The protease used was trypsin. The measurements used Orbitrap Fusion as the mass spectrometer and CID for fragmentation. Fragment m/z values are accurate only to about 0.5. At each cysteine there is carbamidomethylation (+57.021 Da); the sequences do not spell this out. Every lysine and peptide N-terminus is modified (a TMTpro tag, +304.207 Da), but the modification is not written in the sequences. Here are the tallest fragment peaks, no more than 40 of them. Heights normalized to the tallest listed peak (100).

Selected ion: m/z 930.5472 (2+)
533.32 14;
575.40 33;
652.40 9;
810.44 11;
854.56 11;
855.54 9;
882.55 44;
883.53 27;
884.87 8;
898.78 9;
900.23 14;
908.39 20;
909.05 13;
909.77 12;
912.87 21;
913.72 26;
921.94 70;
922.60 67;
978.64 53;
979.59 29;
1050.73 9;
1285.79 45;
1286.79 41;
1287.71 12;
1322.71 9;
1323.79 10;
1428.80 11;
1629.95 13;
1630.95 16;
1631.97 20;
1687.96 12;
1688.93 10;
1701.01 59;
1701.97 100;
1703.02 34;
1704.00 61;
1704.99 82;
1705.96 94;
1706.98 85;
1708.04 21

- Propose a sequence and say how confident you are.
  NRPPLPAGTNSK
How sure: 99%

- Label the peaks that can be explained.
    652.40 y3
  810.44 y5
  978.64 y7
  1285.79 y10
  575.40 b2
  882.55 b5
  1050.73 b7
  1322.71 b10
  854.56 a5
  921.94 prec-H2O++
  883.53 b5 M+1
  1286.79 y10 M+1

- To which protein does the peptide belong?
  Lamina-associated polypeptide 2, isoform alpha (TMPO, P42166), residues 49 to 60.

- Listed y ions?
  y3, y5, y7 and y10.

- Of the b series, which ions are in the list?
  b2, b5, b7 and b10.